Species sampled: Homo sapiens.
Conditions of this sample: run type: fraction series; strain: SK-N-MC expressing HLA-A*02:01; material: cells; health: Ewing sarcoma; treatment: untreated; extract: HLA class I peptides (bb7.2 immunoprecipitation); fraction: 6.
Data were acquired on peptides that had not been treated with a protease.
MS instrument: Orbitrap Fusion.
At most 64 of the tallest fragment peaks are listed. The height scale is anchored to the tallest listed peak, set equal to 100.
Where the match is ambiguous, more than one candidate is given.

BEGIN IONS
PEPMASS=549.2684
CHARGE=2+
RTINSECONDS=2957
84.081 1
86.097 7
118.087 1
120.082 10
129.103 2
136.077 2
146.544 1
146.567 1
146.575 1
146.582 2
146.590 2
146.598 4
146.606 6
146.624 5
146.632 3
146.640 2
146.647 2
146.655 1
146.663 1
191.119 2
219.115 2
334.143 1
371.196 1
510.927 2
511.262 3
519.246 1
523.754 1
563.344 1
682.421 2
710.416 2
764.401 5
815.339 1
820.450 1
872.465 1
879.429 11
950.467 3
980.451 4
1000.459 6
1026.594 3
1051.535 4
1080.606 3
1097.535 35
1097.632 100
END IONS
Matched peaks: 118.087 = y1+, 120.082 = imm. F, 136.077 = imm. Y, 191.119 = a2+, 219.115 = b2+, 334.143 = b3+, 764.401 = y6+, 879.429 = y7+, 950.467 = y8+, 980.451 = b8+, 1097.535 = prec+
Candidate sequences:
- FADYRPTEV - 0.98
Mods: none; Calculated monoisotopic mass: 1096.5189 Da; Precursor mass error: +3.0 ppm; Explained intensity: 31%; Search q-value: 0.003; Protein's organism: Homo sapiens; Measured neutral mass: 1096.522 Da